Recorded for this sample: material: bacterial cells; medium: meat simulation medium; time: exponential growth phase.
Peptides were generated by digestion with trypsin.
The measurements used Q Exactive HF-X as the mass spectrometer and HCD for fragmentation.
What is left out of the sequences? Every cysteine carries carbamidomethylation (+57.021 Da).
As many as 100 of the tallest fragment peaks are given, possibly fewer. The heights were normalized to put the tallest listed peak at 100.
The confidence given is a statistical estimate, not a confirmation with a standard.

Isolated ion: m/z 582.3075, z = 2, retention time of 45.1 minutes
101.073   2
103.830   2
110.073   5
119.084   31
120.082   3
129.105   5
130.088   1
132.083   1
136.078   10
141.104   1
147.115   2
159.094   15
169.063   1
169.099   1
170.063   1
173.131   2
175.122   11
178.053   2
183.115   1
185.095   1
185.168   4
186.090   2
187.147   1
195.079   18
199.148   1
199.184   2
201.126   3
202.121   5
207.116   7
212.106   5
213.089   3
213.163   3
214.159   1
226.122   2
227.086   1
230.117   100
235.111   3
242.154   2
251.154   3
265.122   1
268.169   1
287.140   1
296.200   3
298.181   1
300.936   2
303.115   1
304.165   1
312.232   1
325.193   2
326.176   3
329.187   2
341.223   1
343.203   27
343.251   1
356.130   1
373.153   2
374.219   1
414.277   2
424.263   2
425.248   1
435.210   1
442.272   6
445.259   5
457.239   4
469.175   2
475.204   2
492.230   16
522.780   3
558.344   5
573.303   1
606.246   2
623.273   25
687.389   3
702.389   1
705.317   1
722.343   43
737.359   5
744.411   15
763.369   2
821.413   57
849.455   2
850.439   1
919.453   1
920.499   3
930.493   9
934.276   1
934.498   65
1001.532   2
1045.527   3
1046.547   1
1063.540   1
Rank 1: TQIVVMGMER (99%)
Modified residues: none | Formula: C48H86N14O15S2 | Monoisotopic mass: 1162.5839 Da | Bonds covered: 8 of 9 | Protein match: Component of an iron-sulfur oxidase (lutB, A0A1D2KNF7) | Position in protein: 236-245 | Protein's organism: Brochothrix thermosphacta | Measured neutral mass: 1162.600 Da | Residues the ladder does not order: T1-Q2
Fragment matches:
101.07	imm(Q)
175.12	y1
185.17	int(IV-CO)
199.15	int(VV)
202.12	a2
212.11	b2-H2O
213.09	b2-NH3
213.16	int(IV)
214.16	int(QI-CO)
230.12	b2
242.15	int(QI)
287.14	y2-NH3
304.17	y2
312.23	int(IVV)
325.19	b3-H2O
326.18	b3-NH3
341.22	int(QIV)
343.20	b3
414.28	a4
424.26	b4-H2O
425.25	b4-NH3
435.21	y3
442.27	b4
475.20	y4-NH3
492.23	y4
522.78	y9-H2O 2+
573.30	parent-H2O 2+
606.25	y5-NH3
623.27	y5
705.32	y6-NH3
722.34	y6
821.41	y7
934.50	y8
1045.53	y9-NH3
Probably mixed in: YAWGEIAAQR, 2+, precursor 582.80. Ions: b2 235.11, y3 374.22, y4 445.26, y5 558.34, y6 687.39, y7 744.41, y8 930.49, y9 1001.53